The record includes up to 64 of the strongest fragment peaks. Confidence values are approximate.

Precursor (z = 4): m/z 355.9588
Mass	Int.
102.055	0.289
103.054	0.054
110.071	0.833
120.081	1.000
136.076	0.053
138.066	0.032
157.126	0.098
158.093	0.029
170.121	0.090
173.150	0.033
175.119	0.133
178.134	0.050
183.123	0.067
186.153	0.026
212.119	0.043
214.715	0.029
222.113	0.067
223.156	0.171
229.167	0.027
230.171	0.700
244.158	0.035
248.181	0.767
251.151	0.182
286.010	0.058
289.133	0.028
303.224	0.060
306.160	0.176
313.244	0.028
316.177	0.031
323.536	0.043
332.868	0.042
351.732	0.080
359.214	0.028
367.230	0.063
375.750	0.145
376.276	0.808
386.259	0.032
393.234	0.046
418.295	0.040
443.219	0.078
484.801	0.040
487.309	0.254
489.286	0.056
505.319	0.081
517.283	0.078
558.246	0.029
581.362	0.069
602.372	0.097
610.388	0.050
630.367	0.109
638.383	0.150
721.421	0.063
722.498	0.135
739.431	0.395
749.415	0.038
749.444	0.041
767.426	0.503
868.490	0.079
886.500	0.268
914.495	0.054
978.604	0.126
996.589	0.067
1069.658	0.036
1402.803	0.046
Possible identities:
1) (+229.16)-YK(+229.16)LDHMR (near certain, 99%)
Mods: a TMT 6/10/11-plex tag on the N-terminus and a TMT 6/10/11-plex tag on K2; Mass error: -0.1 ppm; Share of listed intensity explained: 27%; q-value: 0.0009; From protein: General transcription factor IIE subunit 1 (GTF2E1, P29083); Order taken from the database: none
Ion assignments: 110.071 = imm(H); 136.076 = imm(Y); 158.093 = y1-NH3; 175.119 = y1; 222.113 = y3^2; 230.171 = cleaved tag; 289.133 = y2-NH3; 306.160 = y2; 375.750 = b2^2; 393.234 = b1; 443.219 = y3; 558.246 = y4; 722.498 = a2; 978.604 = b4

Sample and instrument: Sample species: Homo sapiens. Conditions of this sample: strain: iPSC line with NKX2-1 GFP and SFTPC tdTomato reporters; material: iPSC-derived alveolar epithelial type 2 cells; genotype: doxycycline-inducible KRAS G12D in AAVS1; extract: whole proteome; tmt mix: doxycycline vs vehicle. The digesting enzyme was trypsin. Data acquired on Q Exactive HF-X. Processing: isotope clusters collapsed and converted to charge 1; other peaks left as measured.